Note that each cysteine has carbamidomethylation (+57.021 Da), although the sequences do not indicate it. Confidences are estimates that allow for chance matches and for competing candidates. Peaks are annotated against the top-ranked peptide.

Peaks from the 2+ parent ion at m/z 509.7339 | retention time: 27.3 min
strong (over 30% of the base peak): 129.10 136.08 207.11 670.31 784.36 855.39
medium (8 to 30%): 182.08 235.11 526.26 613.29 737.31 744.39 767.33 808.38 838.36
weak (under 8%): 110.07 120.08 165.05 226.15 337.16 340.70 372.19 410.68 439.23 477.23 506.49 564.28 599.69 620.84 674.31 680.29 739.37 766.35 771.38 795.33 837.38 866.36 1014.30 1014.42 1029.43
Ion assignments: y1+ +Y = 182.08; y3+ +TR = 439.23; y4+ +S = 526.26; y5+ +S = 613.29; y6+ +G = 670.31; y7+ +N = 784.36; y8+ +A = 855.39; b2+ +YA = 235.11; b8+ = 837.38; y7-H2O+ = 766.35; y7-NH3+ = 767.33; y8-NH3+ = 838.36; b8-NH3++ = 410.68; a2+ = 207.11; imm. Y = 136.08
Likeliest peptide: YANGSSTRY
Estimated probability: 0.99
Could also be: none
Mods: none; Theoretical neutral mass: 1017.4516 Da; Mass error: +1.6 ppm; Intensity explained: 70%; Bonds covered: 7 of 8; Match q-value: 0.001; Neutral mass: 1017.453 Da

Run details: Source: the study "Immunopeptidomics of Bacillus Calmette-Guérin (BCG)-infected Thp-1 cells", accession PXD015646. Sample details: organism: Homo sapiens infected with Mycobacterium bovis BCG; strain: THP-1; material: macrophage-like cells (PMA-differentiated); treatment: infection with BCG-GFP; extract: HLA class I-bound peptides (W6/32 immunoprecipitation); fraction: pooled even HPLC fractions. No enzymatic digestion preceded the measurement of these peptides. These spectra were measured on Orbitrap Fusion Lumos.